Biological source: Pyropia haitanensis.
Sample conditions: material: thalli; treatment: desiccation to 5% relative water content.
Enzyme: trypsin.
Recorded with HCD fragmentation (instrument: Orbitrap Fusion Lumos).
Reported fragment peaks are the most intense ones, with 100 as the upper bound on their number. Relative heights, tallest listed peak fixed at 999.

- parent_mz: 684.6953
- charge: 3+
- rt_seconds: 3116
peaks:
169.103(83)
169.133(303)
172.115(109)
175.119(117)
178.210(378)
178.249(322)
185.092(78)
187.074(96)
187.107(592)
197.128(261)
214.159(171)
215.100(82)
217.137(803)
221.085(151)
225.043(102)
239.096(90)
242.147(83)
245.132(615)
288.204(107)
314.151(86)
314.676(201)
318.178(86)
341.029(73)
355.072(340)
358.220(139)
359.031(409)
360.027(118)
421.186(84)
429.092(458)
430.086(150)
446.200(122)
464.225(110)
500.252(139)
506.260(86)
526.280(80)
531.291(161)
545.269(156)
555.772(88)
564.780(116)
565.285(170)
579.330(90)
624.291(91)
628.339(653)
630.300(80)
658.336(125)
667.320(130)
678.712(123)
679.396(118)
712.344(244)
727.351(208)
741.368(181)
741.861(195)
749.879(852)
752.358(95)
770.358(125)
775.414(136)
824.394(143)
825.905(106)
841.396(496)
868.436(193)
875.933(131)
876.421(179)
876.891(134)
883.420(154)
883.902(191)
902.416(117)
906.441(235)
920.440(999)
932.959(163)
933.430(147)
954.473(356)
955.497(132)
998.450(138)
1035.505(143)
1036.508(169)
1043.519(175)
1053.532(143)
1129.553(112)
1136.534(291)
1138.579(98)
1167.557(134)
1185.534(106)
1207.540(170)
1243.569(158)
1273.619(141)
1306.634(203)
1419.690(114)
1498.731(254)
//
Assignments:
749.879	y15^2
217.137	a2
245.132	b2
841.396	y9
954.473	y10
1498.731	y15
727.351	y8
741.368	y15-17^2
1036.508	y11-17
1053.532	y11
358.220	b3
318.178	y3
526.280	y5
First choice: MLLPVPSFNVINGGSHAGNK
How sure: 90%
Lower-ranked matches: none in contention
Precursor error: +0.9 ppm
Share of listed intensity explained: 25%
Source protein: Uncharacterized protein (I4F81_000164, A0ACC3BJ79)
Residues whose order the peaks leave open: M1-L2, P4-V5, P6-N9, G13-S15, H16-A17, G18-K20